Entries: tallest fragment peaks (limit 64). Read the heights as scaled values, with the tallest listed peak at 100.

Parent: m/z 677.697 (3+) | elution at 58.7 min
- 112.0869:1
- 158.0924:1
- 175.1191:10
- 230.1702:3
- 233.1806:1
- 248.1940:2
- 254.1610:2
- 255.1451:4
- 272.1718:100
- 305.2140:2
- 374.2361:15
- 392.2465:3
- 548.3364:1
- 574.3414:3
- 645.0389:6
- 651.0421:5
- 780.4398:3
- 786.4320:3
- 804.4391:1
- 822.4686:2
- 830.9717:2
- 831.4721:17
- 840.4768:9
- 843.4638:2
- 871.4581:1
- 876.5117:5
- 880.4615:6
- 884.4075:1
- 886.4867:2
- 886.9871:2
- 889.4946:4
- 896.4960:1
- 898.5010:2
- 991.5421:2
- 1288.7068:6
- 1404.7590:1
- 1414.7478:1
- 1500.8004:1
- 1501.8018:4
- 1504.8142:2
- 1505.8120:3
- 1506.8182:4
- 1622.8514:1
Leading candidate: (tmtpro)-S(ph)PSIDSIQK(tmtpro)DPR 70%; (tmtpro)-SPS(ph)IDSIQK(tmtpro)DPR 20%
The peaks do not settle the modification site.
Labelled peaks (top candidate): y1 +R = 175.1191, y2 +P = 272.1718, y7 2+ = 574.3414, y11 2+ = 780.4398, b5 = 884.4075, b10 2+ = 880.4615, y1-NH3 = 158.0924, y2-H2O = 254.1610, y2-NH3 = 255.1451, b5-H3PO4 = 786.4320, b10-H3PO4 2+ = 831.4721, b10-H2O 2+ = 871.4581, precursor-H3PO4 3+ = 645.0389, int K(tmtpro)D = 548.3364, imm R-NH3 = 112.0869, tag ion = 305.2140

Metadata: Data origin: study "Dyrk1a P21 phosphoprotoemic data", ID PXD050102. The sample derives from Mus musculus. Digestion protease: trypsin. Precursors were fragmented using HCD; instrument: Orbitrap Fusion.